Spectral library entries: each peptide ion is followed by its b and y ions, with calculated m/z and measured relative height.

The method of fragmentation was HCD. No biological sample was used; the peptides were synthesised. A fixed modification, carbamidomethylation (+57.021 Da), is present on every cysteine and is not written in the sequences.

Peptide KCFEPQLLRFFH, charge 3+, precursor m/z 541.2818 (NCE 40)
156.077	999	y1
289.133	100	b2
303.145	110	y2
331.652	10	b5^2
416.745	10	y6^2
436.201	30	b3
450.214	60	y3
452.223	30	b7^2
480.774	50	y7^2
529.301	380	y8^2
565.244	120	b4
586.816	20	b9^2
606.315	130	y4
660.350	20	b10^2
662.297	30	b5
667.356	20	y10^2
719.399	280	y5
747.372	20	y11^2
790.355	30	b6
832.483	340	y6
960.541	140	y7
1057.594	579	y8
1186.637	80	y9

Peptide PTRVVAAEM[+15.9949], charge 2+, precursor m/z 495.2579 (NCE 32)
166.053	999	y1
277.176	20	b5^2
295.096	80	y2
312.695	50	b6^2
348.214	30	b7^2
355.209	70	b3
366.133	60	y3
412.735	30	b8^2
437.170	30	y4
454.277	70	b4
553.346	210	b5
624.383	350	b6
695.420	549	b7
791.408	10	y7
824.462	639	b8
892.456	40	y8

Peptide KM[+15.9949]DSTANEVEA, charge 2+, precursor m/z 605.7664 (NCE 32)
219.098	130	y2
276.138	40	b2
318.166	50	y3
382.666	100	b7^2
391.165	60	b3
447.187	310	b8^2
478.197	30	b4
561.243	50	b10^2
579.244	120	b5
650.281	390	b6
764.324	500	b7
893.367	999	b8
992.435	270	b9

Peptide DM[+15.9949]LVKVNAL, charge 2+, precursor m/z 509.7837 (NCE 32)
132.102	390	y1
203.139	190	y2
263.070	999	b2
317.182	30	y3
376.154	380	b3
408.718	20	b7^2
416.250	30	y4
475.222	160	b4
544.345	340	y5
603.317	20	b5
643.414	370	y6
702.385	110	b6
756.498	340	y7
816.428	100	b7
887.466	90	b8

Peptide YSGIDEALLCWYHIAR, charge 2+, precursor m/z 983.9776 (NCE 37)
175.119	240	y1
246.156	250	y2
251.103	160	b2
308.124	200	b3
359.240	170	y3
496.299	440	y4
659.362	290	y5
845.442	430	y6
1005.472	999	y7
1118.556	939	y8
1231.641	639	y9
1302.678	440	y10
1546.747	539	y12

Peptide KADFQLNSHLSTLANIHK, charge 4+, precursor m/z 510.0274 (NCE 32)
147.113	110	y1
199.132	20	y3^2
200.139	100	b2
256.153	20	y4^2
266.161	280	y7^3
284.172	509	y2
291.672	170	y5^2
295.650	70	b5^2
315.166	140	b3
348.214	50	y6^2
397.256	220	y3
442.253	20	y8^2
462.235	210	b4
511.299	639	y4
521.259	390	b9^2
567.325	190	y10^2
577.801	330	b10^2
582.336	999	y5
590.293	270	b5
610.841	140	y11^2
613.323	170	y16^3
621.317	350	b11^2
637.002	20	y17^3
667.862	290	y12^2
671.841	240	b12^2
695.420	190	y6
703.377	90	b6
724.404	260	y13^2
728.383	70	b13^2
763.902	30	b14^2
788.434	30	y14^2
796.468	90	y7
817.420	20	b7
861.968	20	y15^2
883.500	230	y8
904.452	120	b8
996.584	140	y9
1041.511	50	b9

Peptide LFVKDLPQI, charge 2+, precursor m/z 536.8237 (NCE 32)
132.102	320	y1
260.160	100	y2
261.160	689	b2
357.213	889	y3
358.721	20	b6^2
360.228	70	b3
407.247	80	b7^2
470.297	70	y4
488.323	30	b4
603.350	519	b5
713.419	190	y6
716.434	999	b6
812.488	450	y7
813.487	290	b7
941.545	170	b8
959.556	120	y8

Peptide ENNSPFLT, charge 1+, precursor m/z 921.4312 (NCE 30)
233.150	160	y2
244.093	240	b2
358.136	200	b3
445.168	260	b4
477.271	999	y4
564.303	200	y5
802.373	90	b7

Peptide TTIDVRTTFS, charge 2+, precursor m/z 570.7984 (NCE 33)
203.103	330	b2
413.209	40	y7^2
431.214	110	b4
611.315	549	y5
710.383	490	y6
825.410	999	y7
938.494	589	y8
1039.542	20	y9

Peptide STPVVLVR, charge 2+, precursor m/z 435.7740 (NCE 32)
175.119	190	y1
189.087	130	b2
274.187	60	y2
341.734	380	y6^2
387.271	190	y3
486.340	999	y4
585.408	500	y5
682.461	799	y6

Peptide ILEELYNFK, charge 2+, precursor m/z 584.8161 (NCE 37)
147.113	240	y1
227.175	689	b2
286.147	20	y4^2
294.181	729	y2
342.689	20	y5^2
356.218	90	b3
408.224	999	y3
485.261	100	b4
571.287	739	y4
684.372	380	y5
813.414	340	y6
942.457	529	y7
1055.541	210	y8